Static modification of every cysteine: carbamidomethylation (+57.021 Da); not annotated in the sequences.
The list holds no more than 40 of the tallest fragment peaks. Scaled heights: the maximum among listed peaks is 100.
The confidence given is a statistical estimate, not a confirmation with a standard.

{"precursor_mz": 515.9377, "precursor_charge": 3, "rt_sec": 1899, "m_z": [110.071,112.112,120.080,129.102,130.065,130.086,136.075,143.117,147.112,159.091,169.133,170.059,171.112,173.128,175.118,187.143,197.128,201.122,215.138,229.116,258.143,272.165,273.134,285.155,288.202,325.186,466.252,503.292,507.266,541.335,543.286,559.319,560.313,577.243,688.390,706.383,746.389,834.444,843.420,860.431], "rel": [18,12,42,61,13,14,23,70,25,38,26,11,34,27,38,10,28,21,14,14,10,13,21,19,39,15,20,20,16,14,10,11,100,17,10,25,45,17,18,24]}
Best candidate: KVAELVDTLEGDEK - 60%
Precursor neutral mass: 1544.791 Da
Assignments: y1-H2O+ (129.102), y1+ (147.112), y5+ (577.243), b5+ (541.335), y1-NH3+ (130.086), y2-H2O+ (258.143)

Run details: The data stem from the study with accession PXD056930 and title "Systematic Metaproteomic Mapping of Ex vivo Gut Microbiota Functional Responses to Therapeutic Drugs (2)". The sample: organism: human gut metagenome; material: feces (ex vivo cultured gut microbiota). Digestion was done with trypsin. The mass spectrometer used was Orbitrap Exploris 480, with HCD as the fragmentation method.